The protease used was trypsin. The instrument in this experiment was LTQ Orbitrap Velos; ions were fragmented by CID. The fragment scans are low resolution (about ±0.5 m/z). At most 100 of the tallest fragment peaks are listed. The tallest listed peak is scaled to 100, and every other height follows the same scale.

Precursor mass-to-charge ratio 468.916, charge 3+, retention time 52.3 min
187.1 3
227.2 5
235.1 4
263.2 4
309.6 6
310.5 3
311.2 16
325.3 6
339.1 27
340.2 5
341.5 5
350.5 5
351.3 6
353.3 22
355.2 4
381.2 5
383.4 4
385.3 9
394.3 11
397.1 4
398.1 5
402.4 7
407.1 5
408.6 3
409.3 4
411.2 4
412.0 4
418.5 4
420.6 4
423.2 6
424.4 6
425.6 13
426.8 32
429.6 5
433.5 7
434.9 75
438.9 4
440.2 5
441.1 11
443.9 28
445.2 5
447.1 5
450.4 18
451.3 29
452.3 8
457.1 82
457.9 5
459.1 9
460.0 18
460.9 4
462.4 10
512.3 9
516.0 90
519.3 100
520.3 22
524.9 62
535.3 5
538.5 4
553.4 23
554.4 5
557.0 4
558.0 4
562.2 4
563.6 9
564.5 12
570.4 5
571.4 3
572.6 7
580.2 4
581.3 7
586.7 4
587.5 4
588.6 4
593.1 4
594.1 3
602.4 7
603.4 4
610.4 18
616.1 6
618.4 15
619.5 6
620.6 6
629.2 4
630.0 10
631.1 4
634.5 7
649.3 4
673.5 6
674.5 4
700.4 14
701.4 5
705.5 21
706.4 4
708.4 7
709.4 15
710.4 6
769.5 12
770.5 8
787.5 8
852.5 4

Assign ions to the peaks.
y(4) (462.4) | y(5) (519.3) | y(6) (618.4) | y(7) (705.5) | y(7)++ (353.3) | y(8) (852.5) | y(8)++ (426.8) | y(10)++ (524.9) | b(5) (553.4) | b(6) (700.4) | b(7) (787.5) | b(7)++ (394.3) | b(8)++ (443.9) | b(12)++ (630.0) | y(10)-H2O++ (516.0) | b(7)-H2O (769.5) | b(7)-H2O++ (385.3) | b(8)-H2O++ (434.9) | y(5) 13C (520.3) | b(5) 13C (554.4) | y(6) 13C (619.5) | b(6) 13C (701.4) | y(7) 13C (706.4)

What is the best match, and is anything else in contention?
ENIPVFSVGDTVK, almost certain, 99%

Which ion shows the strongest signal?
m/z 519.3: y(5), the last 5 residues (GDTVK), charge 1+.

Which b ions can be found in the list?
b5, b6, b7, b8 and b12.

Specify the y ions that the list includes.
y4, y5, y6, y7, y8 and y10.